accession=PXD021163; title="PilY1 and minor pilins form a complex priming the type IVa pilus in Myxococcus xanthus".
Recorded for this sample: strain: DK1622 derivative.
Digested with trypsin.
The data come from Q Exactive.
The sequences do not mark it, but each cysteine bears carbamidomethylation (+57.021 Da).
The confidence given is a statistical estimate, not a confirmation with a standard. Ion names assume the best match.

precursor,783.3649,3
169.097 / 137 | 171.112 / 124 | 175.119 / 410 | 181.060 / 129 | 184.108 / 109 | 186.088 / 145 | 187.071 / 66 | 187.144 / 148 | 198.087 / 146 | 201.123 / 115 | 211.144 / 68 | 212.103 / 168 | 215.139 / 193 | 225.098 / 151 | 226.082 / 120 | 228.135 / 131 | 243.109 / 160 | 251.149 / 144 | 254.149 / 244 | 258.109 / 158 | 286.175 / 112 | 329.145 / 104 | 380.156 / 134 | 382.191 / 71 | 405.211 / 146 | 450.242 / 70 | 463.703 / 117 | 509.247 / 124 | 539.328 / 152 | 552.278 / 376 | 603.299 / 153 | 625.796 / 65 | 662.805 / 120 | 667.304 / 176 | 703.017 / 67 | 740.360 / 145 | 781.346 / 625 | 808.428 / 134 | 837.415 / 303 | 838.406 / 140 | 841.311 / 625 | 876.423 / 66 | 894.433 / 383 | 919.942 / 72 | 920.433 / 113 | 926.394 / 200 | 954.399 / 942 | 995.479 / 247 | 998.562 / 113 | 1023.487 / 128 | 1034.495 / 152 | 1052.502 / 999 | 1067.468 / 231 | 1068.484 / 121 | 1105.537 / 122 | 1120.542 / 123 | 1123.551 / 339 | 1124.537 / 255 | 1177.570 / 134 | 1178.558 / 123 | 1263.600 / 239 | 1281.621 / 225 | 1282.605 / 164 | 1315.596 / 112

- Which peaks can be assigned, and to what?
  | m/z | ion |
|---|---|
| 175.119 | y1 |
| 405.211 | y3 |
| 552.278 | y4 |
| 667.304 | y5 |
| 781.346 | y6 |
| 894.433 | y7 |
| 995.479 | y8 |
| 1052.502 | y9 |
| 382.191 | b3 |
| 841.311 | b8 |
| 954.399 | b9 |
| 876.423 | y7-H2O |
| 1034.495 | y9-H2O |
| 1105.537 | y10-H2O |
| 1263.600 | y12-H2O |
| 171.112 | internal-GI |
| 187.144 | internal-TL-CO |
| 215.139 | internal-TL |
| 228.135 | internal-LN |

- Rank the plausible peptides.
  LMHDDDGGILGTAGTLNDFTER
Est. probability: 99%